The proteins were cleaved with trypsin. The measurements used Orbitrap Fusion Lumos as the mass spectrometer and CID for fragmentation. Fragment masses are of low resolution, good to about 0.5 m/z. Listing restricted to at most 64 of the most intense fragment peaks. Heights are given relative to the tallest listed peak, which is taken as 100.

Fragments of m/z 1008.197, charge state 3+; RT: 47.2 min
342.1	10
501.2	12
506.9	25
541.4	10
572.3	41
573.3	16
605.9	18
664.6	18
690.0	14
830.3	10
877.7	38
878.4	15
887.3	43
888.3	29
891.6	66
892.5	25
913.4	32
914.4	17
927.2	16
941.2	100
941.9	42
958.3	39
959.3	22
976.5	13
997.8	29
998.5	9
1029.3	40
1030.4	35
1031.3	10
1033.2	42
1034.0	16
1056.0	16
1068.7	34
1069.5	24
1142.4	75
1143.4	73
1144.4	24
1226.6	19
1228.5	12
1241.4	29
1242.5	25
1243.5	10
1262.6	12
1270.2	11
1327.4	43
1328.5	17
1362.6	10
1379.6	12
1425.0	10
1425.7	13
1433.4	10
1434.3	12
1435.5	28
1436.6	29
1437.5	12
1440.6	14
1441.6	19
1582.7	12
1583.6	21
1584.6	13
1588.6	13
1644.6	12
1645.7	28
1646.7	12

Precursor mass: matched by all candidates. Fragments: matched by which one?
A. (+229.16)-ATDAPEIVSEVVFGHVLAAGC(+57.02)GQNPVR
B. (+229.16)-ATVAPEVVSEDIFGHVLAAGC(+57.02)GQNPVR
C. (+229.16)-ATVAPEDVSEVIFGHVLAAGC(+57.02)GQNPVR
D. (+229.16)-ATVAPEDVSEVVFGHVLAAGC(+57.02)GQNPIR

Candidate C: (+229.16)-ATVAPEDVSEVIFGHVLAAGC(+57.02)GQNPVR. Series b and y, matched ions: 21 for A, 21 for B, 24 for C and 9 for D.

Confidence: near certain, 99%
What each peak is: 830.3 (y7), 887.3 (y8), 958.3 (y9), 1029.3 (y10), 1142.4 (y11), 1241.4 (y12), 690.0 (y13 2+), 1435.5 (y14), 1582.7 (y15), 1056.0 (y20 2+), 1226.6 (y23 2+), 501.2 (b3), 572.3 (b4), 913.4 (b7), 1228.5 (b10), 1440.6 (b12), 1644.6 (b14), 891.6 (b15 2+), 941.2 (b16 2+), 1033.2 (b18 2+), 1068.7 (b19 2+), 1425.0 (b26 2+), 573.3 (b4 isotope), 888.3 (y8 isotope), 914.4 (b7 isotope), 959.3 (y9 isotope), 1242.5 (y12 isotope), 1436.6 (y14 isotope)